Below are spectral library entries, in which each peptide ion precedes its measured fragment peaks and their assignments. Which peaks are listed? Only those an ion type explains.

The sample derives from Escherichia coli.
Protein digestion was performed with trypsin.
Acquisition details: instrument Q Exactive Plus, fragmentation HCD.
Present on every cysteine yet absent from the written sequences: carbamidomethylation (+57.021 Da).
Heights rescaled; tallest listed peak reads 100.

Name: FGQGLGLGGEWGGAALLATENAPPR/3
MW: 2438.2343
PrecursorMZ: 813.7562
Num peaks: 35
171.112 6 int. GL
175.119 22 y1+
185.128 3 int. AL
186.087 5 int. GQ
244.093 3 int. EN
272.170 6 y2+
299.174 5 int. QGL
333.159 3 b3+
351.216 4 y3-H2O+
352.199 3 y3-NH3+
369.224 100 y3+
416.180 5 int. ATEN
440.265 13 y4+
475.268 4 a5+
503.266 3 b5+
537.275 3 y5-NH3+
554.306 23 y5+
655.358 5 b7-H2O+
656.346 3 b7-NH3+
673.366 12 b7+
683.347 23 y6+
784.396 46 y7+
837.424 13 y8-H2O+
855.430 67 y8+
898.431 5 b10-H2O+
950.509 11 y9-H2O+
968.514 45 y9+
1081.595 16 y10+
1085.520 4 b11-NH3+
1216.582 13 b13+
1287.617 13 b14+
1340.646 4 b15-H2O+
1341.606 4 b15-NH3+
1358.651 27 b15+
1471.735 10 b16+
Match confidence: high

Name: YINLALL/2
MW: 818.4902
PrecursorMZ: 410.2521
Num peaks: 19
86.097 100 Imm-L/I
132.102 47 y1+
136.075 9 Imm-Y
157.133 2 int. LA-CO
185.128 2 int. LA
200.139 4 int. IN-CO
228.133 10 int. IN
245.185 8 y2+
249.159 6 a2+
277.153 3 b2+
299.171 12 int. NLA
341.217 2 int. INL
391.196 14 b3+
412.254 3 int. INLA
476.284 3 a4+
504.279 5 b4+
547.321 1 a5+
558.290 2 b5-NH3+
575.318 2 b5+
Match confidence: very high